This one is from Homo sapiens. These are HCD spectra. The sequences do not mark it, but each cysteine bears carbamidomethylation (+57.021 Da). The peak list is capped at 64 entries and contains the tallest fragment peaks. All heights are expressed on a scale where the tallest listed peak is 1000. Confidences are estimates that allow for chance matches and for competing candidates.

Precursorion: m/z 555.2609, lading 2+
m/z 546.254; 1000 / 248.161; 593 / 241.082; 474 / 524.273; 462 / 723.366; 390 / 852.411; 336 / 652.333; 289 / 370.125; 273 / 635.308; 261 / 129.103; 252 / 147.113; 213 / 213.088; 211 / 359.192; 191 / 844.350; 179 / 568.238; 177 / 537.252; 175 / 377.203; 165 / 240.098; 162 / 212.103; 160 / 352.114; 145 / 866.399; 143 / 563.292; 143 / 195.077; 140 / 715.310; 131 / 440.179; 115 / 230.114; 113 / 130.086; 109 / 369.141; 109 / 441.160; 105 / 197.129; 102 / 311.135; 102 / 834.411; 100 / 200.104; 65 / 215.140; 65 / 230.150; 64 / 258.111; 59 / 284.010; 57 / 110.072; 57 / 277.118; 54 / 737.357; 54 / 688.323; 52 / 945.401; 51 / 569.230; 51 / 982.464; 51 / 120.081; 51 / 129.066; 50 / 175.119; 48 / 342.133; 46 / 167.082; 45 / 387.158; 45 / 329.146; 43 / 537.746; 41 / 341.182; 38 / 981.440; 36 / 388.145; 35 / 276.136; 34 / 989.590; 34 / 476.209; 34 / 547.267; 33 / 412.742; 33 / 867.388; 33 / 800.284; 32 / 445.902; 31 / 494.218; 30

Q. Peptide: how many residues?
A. The peptide has 9 residues.

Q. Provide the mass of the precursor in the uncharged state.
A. The neutral mass is 1108.507 Da, from (m/z − 1.00728) × 2.

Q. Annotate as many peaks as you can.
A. 147.11: y1, 248.16: y2, 377.20: y3, 524.27: y4, 652.33: y5, 723.37: y6, 852.41: y7, 981.44: y8, 258.11: b2, 387.16: b3, 129.10: y1-H2O, 130.09: y1-NH3, 230.15: y2-H2O, 359.19: y3-H2O, 635.31: y5-NH3, 834.41: y7-H2O, 240.10: b2-H2O, 241.08: b2-NH3, 369.14: b3-H2O, 370.13: b3-NH3, 440.18: b4-H2O, 441.16: b4-NH3, 568.24: b5-H2O, 569.23: b5-NH3, 715.31: b6-H2O, 844.35: b7-H2O, 945.40: b8-H2O, 230.11: a2, 546.25: precursor-H2O^2+, 200.10: int AQ, 276.14: int QF, 277.12: int FE, 311.14: int EAQ-H2O, 329.15: int EAQ, 120.08: Imm-F

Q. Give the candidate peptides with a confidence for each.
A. {"QEEAQFETK": "99%"}

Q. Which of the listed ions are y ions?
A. y1, y2, y3, y4, y5, y6, y7 and y8.

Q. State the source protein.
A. Selenoprotein F (SELENOF, O60613), residues 75 to 83.

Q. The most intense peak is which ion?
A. m/z: 546.254 | Ion: precursor-H2O^2+ | Description: the whole peptide after loss of water